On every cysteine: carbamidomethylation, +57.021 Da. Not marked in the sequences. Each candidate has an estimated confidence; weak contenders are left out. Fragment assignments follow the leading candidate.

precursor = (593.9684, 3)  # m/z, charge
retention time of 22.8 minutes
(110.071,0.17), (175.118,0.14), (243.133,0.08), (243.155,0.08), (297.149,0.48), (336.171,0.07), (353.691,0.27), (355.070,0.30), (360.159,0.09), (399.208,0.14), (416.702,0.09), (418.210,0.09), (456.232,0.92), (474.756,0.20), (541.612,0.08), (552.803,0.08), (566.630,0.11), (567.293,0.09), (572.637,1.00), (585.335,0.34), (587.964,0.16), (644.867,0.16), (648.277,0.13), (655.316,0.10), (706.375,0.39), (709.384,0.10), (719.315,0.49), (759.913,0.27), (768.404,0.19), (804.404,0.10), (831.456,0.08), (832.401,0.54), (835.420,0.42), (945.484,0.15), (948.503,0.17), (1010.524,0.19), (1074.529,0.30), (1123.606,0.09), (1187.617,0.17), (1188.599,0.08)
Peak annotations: 175.12 = y1 +R, 399.21 = y3 +HS, 456.23 = y4 +G, 297.15 = y5(2+) +H, 706.38 = y6 +L, 353.69 = y6(2+), 835.42 = y7 +E, 418.21 = y7(2+), 948.50 = y8 +L, 474.76 = y8(2+), 648.28 = b5, 719.32 = b6 +A, 360.16 = b6(2+), 832.40 = b7 +L, 416.70 = b7(2+), 945.48 = b8 +L, 1074.53 = b9 +E, 1187.62 = b10 +L, 655.32 = b6-64, 768.40 = b7-64, 1010.52 = b9-64, 1123.61 = b10-64, 243.16 = a2, 804.40 = a7, 572.64 = p-64(3+), 587.96 = p-18(3+), 243.13 = internal LE, 110.07 = immonium H
Top hit: RNM(ox)TEALLELHGHSR 99%
Molecular formula: C73H122N26O24S; Precursor error: -0.7 ppm; Bonds covered: 9 of 14; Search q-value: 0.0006; Species: Homo sapiens; Residues the ladder does not order: R1-E5, H13-S14

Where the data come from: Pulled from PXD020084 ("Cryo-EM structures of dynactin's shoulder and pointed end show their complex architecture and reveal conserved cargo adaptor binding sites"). Taxon: Homo sapiens. Sample details: run type: fraction series; material: purified dynactin complex from brain; treatment: BS3 crosslinking; dose: 1.5 mM BS3; time: 2 hours crosslinking at 4 °C; extract: strong cation exchange crosslink enrichment; fraction: SCX fractions 24-27. Digestion enzyme: trypsin. The peptides were measured on Orbitrap Fusion Lumos.